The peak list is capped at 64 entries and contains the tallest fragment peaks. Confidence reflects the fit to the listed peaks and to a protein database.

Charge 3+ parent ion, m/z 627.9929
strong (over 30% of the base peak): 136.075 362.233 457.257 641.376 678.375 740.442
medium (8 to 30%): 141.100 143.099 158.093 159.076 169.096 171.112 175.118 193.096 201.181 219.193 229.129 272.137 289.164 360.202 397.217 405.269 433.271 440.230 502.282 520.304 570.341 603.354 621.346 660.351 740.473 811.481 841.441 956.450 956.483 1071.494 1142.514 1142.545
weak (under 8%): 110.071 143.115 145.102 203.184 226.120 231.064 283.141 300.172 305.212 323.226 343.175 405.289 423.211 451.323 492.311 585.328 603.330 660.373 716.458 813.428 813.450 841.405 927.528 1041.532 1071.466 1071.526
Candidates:
#1 [+304.2054]-GASTGYDN[+0.9840]AVALPAGGR	0.99
Mods: an iTRAQ 8-plex tag on the N-terminus and deamidation on N8; Molecular formula: C73[13C]7H128N23[15N]O28; Precursor error: +1.8 ppm; Intensity explained: 76%; Bonds covered: 15 of 16; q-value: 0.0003; Observed mass: 1880.957 Da
Ions assigned:
136.075  imm(Y)
158.093  y1-NH3
159.076  int(AS)
169.096  int(PA)
171.112  int(AV)
175.118  y1
226.120  int(PAG)
229.129  y5++
231.064  int(DN[+0.9840])
272.137  y3-NH3
283.141  int(PAGG)
289.164  y3
305.212  whole tag
343.175  y4-NH3
360.202  y4
362.233  b1
405.269  a2
433.271  b2
440.230  y5-NH3
457.257  y5
492.311  a3
520.304  b3
570.341  y6
603.330  b4-H2O
621.346  b4
641.376  y7
660.373  b5-H2O
678.375  b5
740.442  y8
811.481  y9
841.441  b6
956.450  b7
1041.532  y11
1071.494  b8
1142.514  b9

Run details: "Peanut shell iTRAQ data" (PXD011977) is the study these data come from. The sample is from Arachis hypogaea. Sample conditions: run type: fraction series; material: shell; extract: high-pH reversed-phase peptide fraction; itraq channels: mixed treatment conditions. Digest: trypsin. Mass spectrometer: TripleTOF 5600.